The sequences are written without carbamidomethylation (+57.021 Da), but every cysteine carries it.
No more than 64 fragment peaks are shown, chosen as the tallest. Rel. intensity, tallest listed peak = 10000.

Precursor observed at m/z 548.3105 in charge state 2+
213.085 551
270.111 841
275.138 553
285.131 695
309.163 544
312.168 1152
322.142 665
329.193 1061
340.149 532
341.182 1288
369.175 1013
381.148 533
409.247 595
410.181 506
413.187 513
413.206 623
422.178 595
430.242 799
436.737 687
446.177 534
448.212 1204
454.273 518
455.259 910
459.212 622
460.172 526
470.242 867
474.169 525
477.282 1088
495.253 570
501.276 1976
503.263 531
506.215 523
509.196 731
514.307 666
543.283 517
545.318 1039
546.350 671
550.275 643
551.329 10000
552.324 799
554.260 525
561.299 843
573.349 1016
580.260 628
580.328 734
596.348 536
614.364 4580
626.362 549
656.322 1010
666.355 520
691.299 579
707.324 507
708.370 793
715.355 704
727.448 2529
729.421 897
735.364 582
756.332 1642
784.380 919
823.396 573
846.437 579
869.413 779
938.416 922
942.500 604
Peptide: GPDVIIATPGR (prob. 0.99)
Molecular formula: C48H82N14O15
Calculated mass: 1094.6084 Da
Bond coverage: 6 of 10
Fragment matches: b3 = 270.111; y3-NH3 = 312.168; y3 = 329.193; a4 = 341.182; b4 = 369.175; y4 = 430.242; y5 = 501.276; y6-H2O = 596.348; y6 = 614.364; y7 = 727.448

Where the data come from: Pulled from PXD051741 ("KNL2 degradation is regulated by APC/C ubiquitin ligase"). Sample from Arabidopsis thaliana. Proteins were subjected to digestion with trypsin. Data were collected on maXis.